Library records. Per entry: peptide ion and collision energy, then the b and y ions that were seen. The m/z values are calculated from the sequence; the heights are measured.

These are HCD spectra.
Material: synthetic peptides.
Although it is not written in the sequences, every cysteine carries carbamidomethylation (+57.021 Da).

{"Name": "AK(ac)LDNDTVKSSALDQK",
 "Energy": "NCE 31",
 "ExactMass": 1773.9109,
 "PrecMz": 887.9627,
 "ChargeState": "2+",
 "peaks": [[147.113,8,"y1"],[242.150,100,"b2"],[275.171,29,"y2"],[355.234,8,"b3"],[390.198,20,"y3"],[470.261,6,"b4"],[503.282,5,"y4"],[574.320,6,"y5"],[661.352,8,"y6"],[710.849,6,"y13^2"],[748.384,26,"y7"],[767.391,20,"y14^2"],[852.444,5,"y15^2"],[876.479,29,"y8"],[1076.595,14,"y10"],[1191.622,7,"y11"],[1272.643,5,"b12"],[1305.664,14,"y12"],[1420.691,22,"y13"],[1500.754,21,"b14"],[1533.776,22,"y14"]]}

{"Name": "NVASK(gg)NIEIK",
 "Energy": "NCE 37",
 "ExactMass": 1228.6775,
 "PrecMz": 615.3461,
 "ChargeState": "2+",
 "peaks": [[147.113,41,"y1"],[214.119,75,"b2"],[260.197,38,"y2"],[285.156,21,"b3"],[389.239,17,"y3"],[473.272,6,"y7^2"],[502.324,19,"y4"],[508.790,8,"y8^2"],[558.325,4,"y9^2"],[616.366,34,"y5"],[858.504,15,"y6"],[945.536,45,"y7"],[1016.573,100,"y8"]]}

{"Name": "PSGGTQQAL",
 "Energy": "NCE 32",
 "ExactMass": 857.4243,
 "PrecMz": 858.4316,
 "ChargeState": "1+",
 "peaks": [[132.102,8,"y1"],[185.092,13,"b2"],[203.139,14,"y2"],[242.114,12,"b3"],[299.135,42,"b4"],[331.198,21,"y3"],[400.183,48,"b5"],[459.256,12,"y4"],[528.241,92,"b6"],[560.304,3,"y5"],[656.300,100,"b7"],[674.347,9,"y7"],[727.337,81,"b8"],[761.379,8,"y8"]]}

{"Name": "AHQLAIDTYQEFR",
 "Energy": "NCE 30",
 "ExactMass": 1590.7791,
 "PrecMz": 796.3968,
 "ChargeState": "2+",
 "peaks": [[175.119,6,"y1"],[209.103,100,"b2"],[322.187,10,"y2"],[337.162,70,"b3"],[450.246,26,"b4"],[521.283,24,"b5"],[579.289,3,"y4"],[634.367,10,"b6"],[742.352,5,"y5"],[749.394,5,"b7"],[760.878,19,"y12^2"],[843.400,28,"y6"],[958.427,37,"y7"],[1071.510,38,"y8"],[1142.548,63,"y9"],[1255.632,56,"y10"],[1270.606,2,"b11"],[1383.690,50,"y11"]]}

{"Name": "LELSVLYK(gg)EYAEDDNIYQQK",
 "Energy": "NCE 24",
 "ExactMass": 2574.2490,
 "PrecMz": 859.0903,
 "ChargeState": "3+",
 "peaks": [[147.113,5,"y1"],[243.134,100,"b2"],[275.171,12,"y2"],[356.218,22,"b3"],[403.230,15,"y3"],[443.250,10,"b4"],[542.318,15,"b5"],[566.293,42,"y4"],[576.762,3,"y9^2"],[612.281,2,"y10^2"],[655.403,10,"b6"],[679.377,8,"y5"],[693.812,4,"y11^2"],[793.420,14,"y6"],[818.466,8,"b7"],[879.402,39,"y13^2"],[908.447,15,"y7"],[948.947,2,"b15^2"],[960.934,62,"y14^2"],[1005.489,6,"b16^2"],[1017.476,72,"y15^2"],[1023.474,27,"y8"],[1060.604,5,"b8"],[1067.010,30,"y16^2"],[1110.526,68,"y17^2"],[1152.517,33,"y9"],[1167.068,88,"y18^2"],[1189.646,4,"b9"],[1223.554,35,"y10"],[1231.590,15,"y19^2"],[1386.617,16,"y11"],[1423.747,3,"b11"],[1515.660,12,"y12"],[1757.798,2,"y13"]]}

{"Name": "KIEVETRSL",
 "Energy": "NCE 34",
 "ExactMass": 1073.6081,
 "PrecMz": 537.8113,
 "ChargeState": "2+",
 "peaks": [[132.102,4,"y1"],[219.134,4,"y2"],[242.186,19,"b2"],[371.229,9,"b3"],[375.235,4,"y3"],[428.748,4,"b7^2"],[470.297,4,"b4"],[472.264,2,"b8^2"],[476.283,30,"y4"],[605.325,20,"y5"],[704.394,31,"y6"],[833.436,100,"y7"],[946.520,46,"y8"]]}

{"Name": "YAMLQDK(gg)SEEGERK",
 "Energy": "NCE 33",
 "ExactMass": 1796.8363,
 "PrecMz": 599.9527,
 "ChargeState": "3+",
 "peaks": [[147.113,8,"y1"],[235.108,70,"b2"],[303.214,13,"y2"],[366.148,14,"b3"],[479.232,3,"b4"],[489.278,21,"y4"],[538.770,19,"y8^2"],[596.284,30,"y9^2"],[618.321,21,"y5"],[660.313,40,"y10^2"],[716.855,70,"y11^2"],[747.363,22,"y6"],[782.375,100,"y12^2"],[817.894,63,"y13^2"],[834.395,46,"y7"],[1076.533,20,"y8"],[1191.560,32,"y9"],[1319.619,14,"y10"]]}

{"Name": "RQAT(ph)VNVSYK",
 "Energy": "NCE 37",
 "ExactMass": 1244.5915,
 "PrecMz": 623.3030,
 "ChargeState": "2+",
 "peaks": [[147.113,100,"y1"],[285.167,11,"b2"],[310.176,82,"y2"],[356.204,17,"b3"],[397.208,73,"y3"],[425.203,3,"b7^2"],[496.277,16,"y4"],[537.218,2,"b4"],[610.320,9,"y5"],[636.286,6,"b5"],[709.388,10,"y6"],[750.329,47,"b6"],[849.398,13,"b7"],[936.430,6,"b8"]]}

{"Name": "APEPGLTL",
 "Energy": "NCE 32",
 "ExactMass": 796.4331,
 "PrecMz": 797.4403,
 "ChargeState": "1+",
 "peaks": [[169.097,12,"b2"],[233.150,10,"y2"],[298.140,12,"b3"],[346.234,3,"y3"],[395.193,1,"b4"],[403.255,1,"y4"],[452.214,7,"b5"],[500.308,100,"y5"],[565.298,12,"b6"],[629.350,2,"y6"],[666.346,4,"b7"],[726.403,4,"y7"]]}

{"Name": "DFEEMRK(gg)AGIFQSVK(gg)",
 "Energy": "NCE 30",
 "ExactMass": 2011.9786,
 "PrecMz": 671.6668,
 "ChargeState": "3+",
 "peaks": [[261.156,100,"y1"],[263.103,44,"b2"],[360.224,24,"y2"],[392.145,13,"b3"],[447.256,24,"y3"],[521.188,7,"b4"],[525.737,3,"b7^2"],[561.256,3,"b8^2"],[575.315,7,"y4"],[589.767,3,"b9^2"],[646.309,6,"b10^2"],[719.843,4,"b11^2"],[722.383,12,"y5"],[746.906,7,"y11^2"],[808.329,7,"b6"],[827.388,4,"b13^2"],[835.467,8,"y6"],[875.949,17,"y13^2"],[876.922,11,"b14^2"],[892.489,8,"y7"],[1121.504,7,"b8"],[1178.526,5,"b9"],[1291.610,6,"b10"]]}

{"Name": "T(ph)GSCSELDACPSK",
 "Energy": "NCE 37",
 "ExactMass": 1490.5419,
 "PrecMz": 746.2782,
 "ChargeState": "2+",
 "peaks": [[147.113,17,"y1"],[234.145,22,"y2"],[239.043,3,"b2"],[326.075,2,"b3"],[331.198,100,"y3"],[491.228,26,"y4"],[562.265,29,"y5"],[583.744,2,"y10^2"],[677.292,29,"y6"],[790.376,25,"y7"],[919.419,16,"y8"],[1006.451,29,"y9"],[1166.482,13,"y10"],[1310.535,3,"y12"]]}

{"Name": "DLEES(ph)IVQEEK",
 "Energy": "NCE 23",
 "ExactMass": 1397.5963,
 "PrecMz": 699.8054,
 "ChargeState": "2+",
 "peaks": [[147.113,29,"y1"],[229.118,80,"b2"],[276.155,23,"y2"],[358.161,59,"b3"],[405.198,55,"y3"],[487.203,23,"b4"],[533.257,100,"y4"],[585.750,74,"y9^2"],[632.325,94,"y5"],[642.292,32,"y10^2"],[745.409,16,"y6"],[866.354,30,"b7"],[912.407,71,"y7"],[1041.450,80,"y8"],[1170.493,43,"y9"]]}